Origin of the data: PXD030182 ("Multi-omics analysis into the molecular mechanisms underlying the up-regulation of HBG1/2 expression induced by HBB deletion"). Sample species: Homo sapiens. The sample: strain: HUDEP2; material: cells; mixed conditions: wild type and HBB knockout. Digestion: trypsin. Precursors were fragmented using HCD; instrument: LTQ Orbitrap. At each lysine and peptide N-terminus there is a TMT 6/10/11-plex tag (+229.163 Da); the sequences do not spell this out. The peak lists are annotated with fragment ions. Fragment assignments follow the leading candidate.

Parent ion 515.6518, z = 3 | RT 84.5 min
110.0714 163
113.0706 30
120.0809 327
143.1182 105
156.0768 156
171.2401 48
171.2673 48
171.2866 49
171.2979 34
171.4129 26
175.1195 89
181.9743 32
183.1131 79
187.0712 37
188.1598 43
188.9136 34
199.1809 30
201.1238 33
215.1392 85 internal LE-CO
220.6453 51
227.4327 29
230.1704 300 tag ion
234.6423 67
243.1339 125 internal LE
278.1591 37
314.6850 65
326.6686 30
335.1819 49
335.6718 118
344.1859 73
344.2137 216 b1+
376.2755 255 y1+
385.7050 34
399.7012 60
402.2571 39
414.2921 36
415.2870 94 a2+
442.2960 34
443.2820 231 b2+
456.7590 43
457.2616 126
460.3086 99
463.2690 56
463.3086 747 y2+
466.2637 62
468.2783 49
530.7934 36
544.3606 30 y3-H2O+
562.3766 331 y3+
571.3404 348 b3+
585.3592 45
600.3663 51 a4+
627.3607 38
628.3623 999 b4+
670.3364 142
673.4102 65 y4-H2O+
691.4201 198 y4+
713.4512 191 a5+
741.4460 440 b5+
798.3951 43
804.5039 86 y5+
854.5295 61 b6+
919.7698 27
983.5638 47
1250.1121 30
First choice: NVQGILEVSK, probability 0.99
Modified residues: only the fixed ones; Calculated monoisotopic mass: 1543.9339 Da; Share of listed intensity explained: 62%; Backbone bonds with an ion: 9 of 9; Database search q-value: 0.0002; Source protein: ATP-dependent (S)-NAD(P)H-hydrate dehydratase (NAXD, Q8IW45); Taxon: Homo sapiens; Precursor neutral mass: 1543.934 Da